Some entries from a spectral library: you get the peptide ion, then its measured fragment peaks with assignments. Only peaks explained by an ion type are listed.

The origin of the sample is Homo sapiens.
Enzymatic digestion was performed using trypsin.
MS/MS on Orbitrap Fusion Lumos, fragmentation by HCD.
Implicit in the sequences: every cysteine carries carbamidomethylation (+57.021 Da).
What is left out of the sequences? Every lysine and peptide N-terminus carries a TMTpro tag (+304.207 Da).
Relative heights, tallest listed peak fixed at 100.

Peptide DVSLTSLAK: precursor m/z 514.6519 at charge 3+
161.092 ... 1 (internal TS-CO)
171.076 ... 7 (internal TS-H2O)
173.128 ... 13 (internal SL-CO)
189.087 ... 1 (internal TS)
201.123 ... 4 (internal SL)
305.214 ... 6 (tag ion)
420.241 ... 13 (b1)
451.320 ... 72 (y1)
491.315 ... 2 (a2)
519.310 ... 21 (b2)
522.357 ... 100 (y2)
578.347 ... 2 (a3)
588.331 ... 41 (b3-H2O)
606.342 ... 73 (b3)
635.441 ... 15 (y3)
691.431 ... 6 (a4)
701.415 ... 6 (b4-H2O)
704.463 ... 2 (y4-H2O)
719.426 ... 30 (b4)
722.473 ... 14 (y4)
802.462 ... 13 (b5-H2O)
820.473 ... 8 (b5)
823.520 ... 4 (y5)
879.510 ... 2 (a6)
889.494 ... 34 (b6-H2O)
907.504 ... 11 (b6)
Est. probability: 99%

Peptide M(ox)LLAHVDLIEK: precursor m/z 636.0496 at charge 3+
110.071 ... 68 (imm(H))
181.108 ... 8 (internal AH-CO)
209.103 ... 4 (internal AH)
209.139 ... 5 (internal HV-CO)
237.134 ... 4 (internal HV)
305.214 ... 7 (tag ion)
328.187 ... 3 (internal VDL)
352.161 ... 11 (internal HVD)
423.198 ... 4 (internal AHVD)
443.760 ... 51 (b5++)
451.320 ... 48 (y1)
452.250 ... 10 (b1)
493.295 ... 15 (b6++)
501.335 ... 6 (b2-CH4SO)
550.808 ... 100 (b7++)
562.352 ... 9 (y2-H2O)
565.334 ... 20 (b2)
579.349 ... 6 (y7++)
580.362 ... 83 (y2)
607.351 ... 16 (b8++)
614.419 ... 16 (b3-CH4SO)
614.717 ... 12 (parent-CH4SO+++)
650.422 ... 3 (a3)
678.418 ... 31 (b3)
685.457 ... 48 (b4-CH4SO)
693.447 ... 49 (y3)
749.455 ... 73 (b4)
806.530 ... 26 (y4)
822.514 ... 4 (b5-CH4SO)
886.513 ... 5 (b5)
921.557 ... 63 (y5)
1020.625 ... 25 (y6)
1036.609 ... 3 (b7-CH4SO)
1157.683 ... 5 (y7)
1228.717 ... 3 (y8)
Est. probability: 99%

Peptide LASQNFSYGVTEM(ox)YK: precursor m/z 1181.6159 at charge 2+
305.214 ... 34 (tag ion)
390.304 ... 26 (a1)
418.299 ... 70 (b1)
451.320 ... 57 (y1)
489.336 ... 53 (b2)
576.367 ... 22 (b3)
614.384 ... 32 (y2)
686.414 ... 12 (b4-H2O)
697.420 ... 24 (y3-CH4SO)
704.425 ... 16 (b4)
818.469 ... 34 (b5)
826.465 ... 16 (y4-CH4SO)
927.512 ... 38 (y5-CH4SO)
937.542 ... 13 (a6)
965.538 ... 39 (b6)
991.508 ... 19 (y5)
1052.569 ... 37 (b7)
1083.599 ... 35 (y7-CH4SO)
1147.596 ... 17 (y7)
1149.613 ... 100 (parent-CH4SO++)
1173.101 ... 12 (parent-NH3++)
1187.633 ... 13 (a8)
1197.627 ... 11 (b8-H2O)
1215.630 ... 29 (b8)
1246.665 ... 22 (y8-CH4SO)
1272.654 ... 27 (b9)
1333.691 ... 24 (y9-CH4SO)
1343.733 ... 10 (a10)
1371.724 ... 29 (b10)
1397.698 ... 10 (y9)
1480.760 ... 15 (y10-CH4SO)
1594.804 ... 11 (y11-CH4SO)
Est. probability: 99%

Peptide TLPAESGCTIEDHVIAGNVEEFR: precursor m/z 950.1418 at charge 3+
110.071 ... 22 (imm(H))
175.119 ... 9 (y1)
209.139 ... 6 (internal HV-CO)
225.098 ... 5 (internal DH-CO)
237.134 ... 6 (internal HV)
253.093 ... 6 (internal DH)
298.139 ... 5 (internal PAE)
322.187 ... 24 (y2)
406.262 ... 18 (b1)
451.230 ... 9 (y3)
519.346 ... 48 (b2)
580.272 ... 6 (y4)
635.831 ... 7 (y11++)
636.333 ... 7 (y11++ 13C)
687.437 ... 15 (b4)
793.384 ... 6 (y6)
816.479 ... 21 (b5)
850.405 ... 35 (y7)
858.415 ... 28 (b13++)
903.510 ... 10 (b6)
907.950 ... 17 (b14++)
908.451 ... 22 (b14++ 13C)
921.442 ... 56 (y8)
944.473 ... 13 (parent-NH3+++)
960.533 ... 11 (b7)
964.491 ... 8 (b15++)
964.992 ... 14 (b15++ 13C)
1034.526 ... 100 (y9)
1120.563 ... 9 (b8)
1133.594 ... 42 (y10)
1157.033 ... 6 (y21-NH3++)
1165.539 ... 8 (y21++)
1166.041 ... 17 (y21++ 13C)
1221.610 ... 11 (b9)
1270.653 ... 31 (y11)
1334.695 ... 6 (b10)
1385.680 ... 15 (y12)
1386.683 ... 17 (y12 13C)
1463.735 ... 8 (b11)
1514.722 ... 19 (y13)
1515.725 ... 21 (y13 13C)
1578.763 ... 24 (b12)
Est. probability: 99%